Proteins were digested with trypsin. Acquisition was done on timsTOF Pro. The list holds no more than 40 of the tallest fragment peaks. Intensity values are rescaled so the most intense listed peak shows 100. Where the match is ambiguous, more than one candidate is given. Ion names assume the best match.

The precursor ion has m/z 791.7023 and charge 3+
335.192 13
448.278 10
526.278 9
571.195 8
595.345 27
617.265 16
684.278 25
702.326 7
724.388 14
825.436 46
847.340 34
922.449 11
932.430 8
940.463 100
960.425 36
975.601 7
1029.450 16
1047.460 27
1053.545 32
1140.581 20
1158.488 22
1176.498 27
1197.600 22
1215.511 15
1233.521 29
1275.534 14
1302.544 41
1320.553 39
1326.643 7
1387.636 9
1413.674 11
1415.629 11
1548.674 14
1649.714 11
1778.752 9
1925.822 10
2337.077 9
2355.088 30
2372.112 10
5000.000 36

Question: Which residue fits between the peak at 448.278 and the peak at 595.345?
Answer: That is a gap of 147.067, so it matches phenylalanine (F) (residue mass 147.068).

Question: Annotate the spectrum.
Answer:
335.19 y(3) +TSK
448.28 y(4) +I
595.35 y(5) +F
724.39 y(6) +E
825.44 y(7) +T
940.46 y(8) +D
1053.55 y(9) +L
1140.58 y(10) +S
571.20 b(5)
684.28 b(6) +I
847.34 b(7) +Y
960.43 b(8) +L
1047.46 b(9) +S
922.45 y(8)-H2O
1029.45 b(9)-H2O
932.43 a(8)

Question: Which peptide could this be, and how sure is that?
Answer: TDGC[Carbamidomethyl]HIYLSSVSLDTEFITSK, 90%